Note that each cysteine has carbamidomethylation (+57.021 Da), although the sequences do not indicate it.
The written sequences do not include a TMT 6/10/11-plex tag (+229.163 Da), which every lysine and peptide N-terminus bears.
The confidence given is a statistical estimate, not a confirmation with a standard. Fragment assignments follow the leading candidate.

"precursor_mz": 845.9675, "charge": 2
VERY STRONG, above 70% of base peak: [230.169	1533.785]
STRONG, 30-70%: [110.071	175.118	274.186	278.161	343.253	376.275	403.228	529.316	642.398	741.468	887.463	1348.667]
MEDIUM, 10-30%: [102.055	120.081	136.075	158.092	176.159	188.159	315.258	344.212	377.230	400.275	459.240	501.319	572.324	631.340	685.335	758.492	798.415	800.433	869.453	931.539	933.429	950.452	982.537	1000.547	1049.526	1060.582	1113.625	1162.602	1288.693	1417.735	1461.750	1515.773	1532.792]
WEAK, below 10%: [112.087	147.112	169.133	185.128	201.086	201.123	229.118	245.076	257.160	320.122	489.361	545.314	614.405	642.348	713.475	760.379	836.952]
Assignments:
  175.12 y1 +R
  274.19 y2 +V
  403.23 y3 +E
  631.34 y5 +LD
  760.38 y6 +E
  950.45 y7 +W(kyn)
  1049.53 y8 +V
  1162.60 y9 +I
  1348.67 y11 +GE
  343.25 b1 +L
  400.28 b2 +G
  529.32 b3 +E
  642.40 b4 +I
  741.47 b5 +V
  931.54 b6 +W(kyn)
  1060.58 b7 +E
  1288.69 b9 +LD
  1417.74 b10 +E
  158.09 y1-NH3
  257.16 y2-NH3
  933.43 y7-NH3
  315.26 a1
  501.32 a3
  614.41 a4
  713.48 a5
  836.95 precursor-H2O²⁺
  201.12 internal LD-CO
  229.12 internal LD
  245.08 internal DE
  320.12 internal W(kyn)E
  102.06 Imm-E
  112.09 Imm-R-NH3
  230.17 intact tag
Matches:
1. LGEIVW(kyn)ELDEVR (90%)
PTMs: oxidation to kynurenine on W6
Elemental formula: C73[13C]4H124N17[15N]O24
Precursor error: +3.8 ppm
Intensity explained: 58%
Cleavages seen: 10 of 11
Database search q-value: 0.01
Protein's organism: Nematostella vectensis
Observed mass: 1689.920 Da

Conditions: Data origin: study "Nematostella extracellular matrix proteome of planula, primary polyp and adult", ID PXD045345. The sample was prepared from Nematostella vectensis. Conditions of this sample: material: decellularized mesoglea (extracellular matrix). The sample was digested using trypsin. Source instrument: Q Exactive.